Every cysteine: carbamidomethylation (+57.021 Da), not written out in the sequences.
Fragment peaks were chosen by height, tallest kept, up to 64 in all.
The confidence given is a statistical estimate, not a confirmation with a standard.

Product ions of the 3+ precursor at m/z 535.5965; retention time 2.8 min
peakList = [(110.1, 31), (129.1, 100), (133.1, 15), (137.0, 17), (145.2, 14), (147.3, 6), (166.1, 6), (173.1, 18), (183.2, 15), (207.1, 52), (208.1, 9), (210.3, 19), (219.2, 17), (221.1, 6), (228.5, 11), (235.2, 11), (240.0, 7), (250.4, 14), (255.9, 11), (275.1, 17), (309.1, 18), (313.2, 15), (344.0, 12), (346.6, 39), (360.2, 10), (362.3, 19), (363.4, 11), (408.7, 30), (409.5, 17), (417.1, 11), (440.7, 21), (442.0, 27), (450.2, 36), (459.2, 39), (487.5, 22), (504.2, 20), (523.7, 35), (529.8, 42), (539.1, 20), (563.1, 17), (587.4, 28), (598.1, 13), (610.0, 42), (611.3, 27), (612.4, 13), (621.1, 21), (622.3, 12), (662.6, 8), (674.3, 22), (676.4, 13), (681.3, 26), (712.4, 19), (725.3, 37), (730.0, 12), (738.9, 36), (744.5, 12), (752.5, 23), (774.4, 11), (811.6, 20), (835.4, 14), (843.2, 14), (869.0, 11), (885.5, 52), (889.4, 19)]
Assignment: KEESFVCEHPSKK - confident, 99%
Formula: C69H109N19O23S
Cleavages seen: 10 of 12
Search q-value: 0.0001
Stretches of unproven order: S4-F5, E8-H9
Fragment ions:
y1-18	129.1
y7	885.5
y10^2+	610.0
precursor-18^3+	529.8
y4	459.2
y6	725.3
y12^2+	738.9
y11^3+	450.2
immonium H	110.1
y11^2+	674.3
b5	621.1
b7^2+	440.7
y3	362.3
y2	275.1
b12^2+ or y12-18^2+	730.0
b2-18	240.0
y1	147.3
y4-18^2+	221.1

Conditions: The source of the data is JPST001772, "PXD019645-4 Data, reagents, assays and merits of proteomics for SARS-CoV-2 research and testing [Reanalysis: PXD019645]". Proteolytic enzyme: trypsin. For these measurements the instrument was Orbitrap Fusion Lumos. Fragment masses are of low resolution, good to about 0.5 m/z.